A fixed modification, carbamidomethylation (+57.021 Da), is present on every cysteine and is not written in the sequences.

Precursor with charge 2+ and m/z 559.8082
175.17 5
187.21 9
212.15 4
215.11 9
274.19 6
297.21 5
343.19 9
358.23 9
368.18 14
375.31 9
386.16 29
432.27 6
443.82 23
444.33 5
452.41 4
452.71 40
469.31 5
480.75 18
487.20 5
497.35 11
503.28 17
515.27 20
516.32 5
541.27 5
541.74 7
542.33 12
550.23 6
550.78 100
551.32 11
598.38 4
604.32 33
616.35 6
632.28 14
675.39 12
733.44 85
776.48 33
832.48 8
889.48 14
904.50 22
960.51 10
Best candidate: ARTDATTIAAK
How sure: 90%
Mods: none
Monoisotopic mass: 1117.6091 Da
Intensity explained: 32%
Stretches of unproven order: A1-D4, T7-K11
Peak labels: 550.78 parent-H2O^2+; 604.32 y6; 515.27 b5; 503.28 y5; 675.39 y7; 616.35 b6; 487.20 a5; 516.32 b5 iso1; 444.33 b4; 598.38 b6-H2O

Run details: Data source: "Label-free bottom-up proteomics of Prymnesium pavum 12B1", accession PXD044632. Species of origin: Prymnesium parvum. The sample: strain: 12B1; material: lyophilized cell pellet; extract: tryptic peptides (urea/SDS lysate). Digest: trypsin. Data were collected with CID fragmentation on Orbitrap Fusion. Expect fragment mass errors of up to 0.5 m/z.